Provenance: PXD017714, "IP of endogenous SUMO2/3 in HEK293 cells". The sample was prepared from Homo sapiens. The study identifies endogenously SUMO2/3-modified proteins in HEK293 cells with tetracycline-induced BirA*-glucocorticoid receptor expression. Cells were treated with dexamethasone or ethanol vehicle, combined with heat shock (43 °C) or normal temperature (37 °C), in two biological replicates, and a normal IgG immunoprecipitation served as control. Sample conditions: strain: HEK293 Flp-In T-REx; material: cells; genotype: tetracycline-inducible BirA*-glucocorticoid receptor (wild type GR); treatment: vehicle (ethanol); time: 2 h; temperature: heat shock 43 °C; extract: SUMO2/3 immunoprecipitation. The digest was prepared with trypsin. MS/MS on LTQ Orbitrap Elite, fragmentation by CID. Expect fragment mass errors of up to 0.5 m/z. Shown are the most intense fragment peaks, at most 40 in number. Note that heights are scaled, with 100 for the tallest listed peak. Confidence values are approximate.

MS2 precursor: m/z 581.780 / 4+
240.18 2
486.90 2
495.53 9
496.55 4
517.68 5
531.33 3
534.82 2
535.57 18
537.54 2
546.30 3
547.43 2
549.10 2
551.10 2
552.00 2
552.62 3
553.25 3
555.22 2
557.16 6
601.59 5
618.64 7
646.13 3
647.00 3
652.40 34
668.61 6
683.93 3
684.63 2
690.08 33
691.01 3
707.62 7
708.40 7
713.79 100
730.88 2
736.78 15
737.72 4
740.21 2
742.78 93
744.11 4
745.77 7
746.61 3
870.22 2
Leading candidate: VSALTNHDREPDNGKEEQER
P(correct): 0.99
Modified residues: none; Calculated monoisotopic mass: 2323.0789 Da; Explained intensity: 69%; Bonds covered: 5 of 19; Protein match: Fibrosin-1-like protein (FBRSL1, Q9HCM7); Observed mass: 2323.091 Da
Interpreted peaks:
240.18 2 ?
486.90 2 ?
495.53 9 y8++
496.55 4 ?
517.68 5 ?
531.33 3 ?
534.82 2 ?
535.57 18 ?
537.54 2 ?
546.30 3 ?
547.43 2 ?
549.10 2 ?
551.10 2 ?
552.00 2 ?
552.62 3 ?
553.25 3 ?
555.22 2 ?
557.16 6 ?
601.59 5 ?
618.64 7 ?
646.13 3 ?
647.00 3 ?
652.40 34 y16+++
668.61 6 ?
683.93 3 ?
684.63 2 ?
690.08 33 y5+ or y17+++
691.01 3 ?
707.62 7 ?
708.40 7 ?
713.79 100 y18+++
730.88 2 ?
736.78 15 y19-H2O+++ or y19-NH3+++
737.72 4 ?
740.21 2 ?
742.78 93 y19+++
744.11 4 y12++
745.77 7 ?
746.61 3 ?
870.22 2 ?